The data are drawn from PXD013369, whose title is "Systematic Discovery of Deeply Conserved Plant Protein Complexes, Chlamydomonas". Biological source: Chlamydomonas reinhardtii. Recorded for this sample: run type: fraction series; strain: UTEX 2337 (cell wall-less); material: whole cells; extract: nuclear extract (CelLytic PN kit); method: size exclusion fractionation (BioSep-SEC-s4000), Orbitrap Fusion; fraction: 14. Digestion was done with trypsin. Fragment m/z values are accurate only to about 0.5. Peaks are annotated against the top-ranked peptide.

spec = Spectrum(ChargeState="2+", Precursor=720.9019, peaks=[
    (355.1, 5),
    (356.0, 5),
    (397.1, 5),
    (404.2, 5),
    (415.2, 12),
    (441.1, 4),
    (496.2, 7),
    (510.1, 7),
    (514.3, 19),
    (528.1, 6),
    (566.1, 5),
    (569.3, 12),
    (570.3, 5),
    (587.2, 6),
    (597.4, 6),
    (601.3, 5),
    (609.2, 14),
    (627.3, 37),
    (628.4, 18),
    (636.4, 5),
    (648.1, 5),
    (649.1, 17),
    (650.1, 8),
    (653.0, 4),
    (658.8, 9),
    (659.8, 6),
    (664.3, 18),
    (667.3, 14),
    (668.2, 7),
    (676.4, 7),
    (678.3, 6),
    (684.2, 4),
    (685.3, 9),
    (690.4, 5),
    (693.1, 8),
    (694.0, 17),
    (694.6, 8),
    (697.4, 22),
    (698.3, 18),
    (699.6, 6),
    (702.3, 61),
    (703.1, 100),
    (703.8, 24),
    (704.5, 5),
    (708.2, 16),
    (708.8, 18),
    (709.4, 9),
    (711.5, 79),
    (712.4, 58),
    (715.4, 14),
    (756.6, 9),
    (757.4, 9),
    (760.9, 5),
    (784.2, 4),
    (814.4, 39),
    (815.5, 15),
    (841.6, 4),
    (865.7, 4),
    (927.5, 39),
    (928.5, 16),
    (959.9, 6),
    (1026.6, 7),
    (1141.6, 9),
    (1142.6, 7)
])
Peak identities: {"404.2": "y_3", "715.4": "y_6", "814.4": "y_7", "927.5": "y_8", "1026.6": "y_9", "1141.6": "y_10", "415.2": "b_4", "514.3": "b_5", "627.3": "b_6", "601.3": "y_5-NH3", "697.4": "y_6-H2O", "397.1": "b_4-H2O", "496.2": "b_5-H2O", "609.2": "b_6-H2O", "711.5": "parent-H2O++", "628.4": "b_6 isotope", "815.5": "y_7 isotope", "928.5": "y_8 isotope", "1142.6": "y_10 isotope"}
Peptide candidates:
* EAVDVLVPTLEQK [99%]
PTMs: none
Chemical formula: C64H109N15O22
Monoisotopic mass: 1439.7872 Da
Error: +1.4 ppm
Explained intensity: 39%
Bonds covered: 6 of 12
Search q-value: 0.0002
Measured neutral mass: 1439.789 Da